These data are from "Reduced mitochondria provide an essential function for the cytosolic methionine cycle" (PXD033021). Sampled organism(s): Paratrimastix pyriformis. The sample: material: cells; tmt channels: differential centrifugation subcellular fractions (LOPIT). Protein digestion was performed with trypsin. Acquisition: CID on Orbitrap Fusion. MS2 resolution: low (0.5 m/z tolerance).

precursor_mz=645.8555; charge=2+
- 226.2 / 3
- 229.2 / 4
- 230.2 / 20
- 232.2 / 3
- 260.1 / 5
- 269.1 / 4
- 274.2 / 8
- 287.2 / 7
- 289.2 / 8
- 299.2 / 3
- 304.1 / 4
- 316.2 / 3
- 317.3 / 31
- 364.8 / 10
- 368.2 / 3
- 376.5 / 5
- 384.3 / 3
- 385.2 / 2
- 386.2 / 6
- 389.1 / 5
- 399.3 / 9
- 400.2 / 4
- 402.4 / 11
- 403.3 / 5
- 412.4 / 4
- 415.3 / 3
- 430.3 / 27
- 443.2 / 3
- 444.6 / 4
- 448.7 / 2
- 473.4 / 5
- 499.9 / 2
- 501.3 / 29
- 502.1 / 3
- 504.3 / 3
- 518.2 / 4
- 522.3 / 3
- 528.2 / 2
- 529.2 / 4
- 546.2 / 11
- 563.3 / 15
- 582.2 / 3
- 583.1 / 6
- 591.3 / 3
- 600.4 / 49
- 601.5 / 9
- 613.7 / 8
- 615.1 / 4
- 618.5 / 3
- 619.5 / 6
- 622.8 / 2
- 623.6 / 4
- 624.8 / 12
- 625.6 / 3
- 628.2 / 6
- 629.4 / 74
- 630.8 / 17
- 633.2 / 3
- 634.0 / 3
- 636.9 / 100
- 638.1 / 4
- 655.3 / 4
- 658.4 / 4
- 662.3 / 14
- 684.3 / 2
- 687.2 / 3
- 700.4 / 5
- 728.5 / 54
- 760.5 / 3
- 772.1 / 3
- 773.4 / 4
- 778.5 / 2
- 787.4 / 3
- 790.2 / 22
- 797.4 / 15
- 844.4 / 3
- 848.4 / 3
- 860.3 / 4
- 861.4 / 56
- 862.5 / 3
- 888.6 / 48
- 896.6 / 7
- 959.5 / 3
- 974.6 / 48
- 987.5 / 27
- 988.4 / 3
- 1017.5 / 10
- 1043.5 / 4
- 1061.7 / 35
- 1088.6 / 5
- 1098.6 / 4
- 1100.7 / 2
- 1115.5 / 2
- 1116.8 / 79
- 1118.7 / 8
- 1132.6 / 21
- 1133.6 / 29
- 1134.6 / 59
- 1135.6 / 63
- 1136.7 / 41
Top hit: (tmt)-SLAQVC(cam)VER
Est. probability: 99%
Formula: C51[13C]4H96N15[15N]O17S
Calculated monoisotopic mass: 1289.6965 Da
Error: -0.0 ppm
Bond coverage: 8 of 8
Protein's organism: Paratrimastix pyriformis
Order not fixed by the main ion series: none
Fragment annotation:
- y2, 304.1
- y4, 563.3
- y5, 662.3
- y6, 790.2
- y7, 861.4
- y8, 974.6
- b1, 317.3
- b2, 430.3
- b3, 501.3
- b4, 629.4
- b5, 728.5
- b6, 888.6
- b7, 987.5
- b8, 1116.8
- y2-NH3, 287.2
- y3-NH3, 386.2
- y4-NH3, 546.2
- y6-NH3, 773.4
- y7-NH3, 844.4
- b2-H2O, 412.4
- b8-H2O, 1098.6
- a1, 289.2
- a2, 402.4
- a3, 473.4
- prec-H2O²⁺, 636.9
- b3 M+1, 502.1
- y7 M+1, 862.5
- b7 M+1, 988.4